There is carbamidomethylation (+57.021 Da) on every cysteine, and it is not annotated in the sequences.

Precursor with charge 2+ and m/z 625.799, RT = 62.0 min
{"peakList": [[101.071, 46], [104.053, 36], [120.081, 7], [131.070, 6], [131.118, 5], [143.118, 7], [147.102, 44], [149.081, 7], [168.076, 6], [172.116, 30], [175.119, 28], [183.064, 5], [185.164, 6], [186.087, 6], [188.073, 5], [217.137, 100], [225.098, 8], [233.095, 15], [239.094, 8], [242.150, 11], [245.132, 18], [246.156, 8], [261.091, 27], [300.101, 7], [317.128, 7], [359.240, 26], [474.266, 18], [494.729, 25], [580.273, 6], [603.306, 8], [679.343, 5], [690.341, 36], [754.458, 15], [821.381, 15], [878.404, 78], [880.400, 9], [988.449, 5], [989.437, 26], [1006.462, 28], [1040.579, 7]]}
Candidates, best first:
1) MLQGMSEDLAR (confidence 99%)
PTMs: none; Formula: C50H87N15O18S2; Share of listed intensity explained: 69%; Bond coverage: 9 of 10; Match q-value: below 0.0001
What each peak is: 217.137 [a(2)], 878.404 [y(8)], 101.071 [immonium Q], 104.053 [immonium M], 690.341 [y(6)], 1006.462 [y(9)], 175.119 [y(1)], 989.437 [y(9)-NH3], 359.240 [y(3)], 494.729 [y(9)-H2O++], 245.132 [b(2)], 474.266 [y(4)], 821.381 [y(7)], 242.150 [int. LQ], 246.156 [y(2)], 603.306 [y(5)], 317.128 [int. QGM], 186.087 [int. QG], 988.449 [y(9)-H2O]

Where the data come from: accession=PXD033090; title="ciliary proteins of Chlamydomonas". Biological source: Chlamydomonas reinhardtii. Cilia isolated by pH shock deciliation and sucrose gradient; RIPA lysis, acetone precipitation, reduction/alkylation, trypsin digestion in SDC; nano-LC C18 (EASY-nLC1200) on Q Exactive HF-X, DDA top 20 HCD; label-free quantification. Experimental condition: strain: 21gr (CC-1690, mt+); genotype: wild type; material: cilia. Protein cleavage by trypsin. Peptide fragmentation: HCD.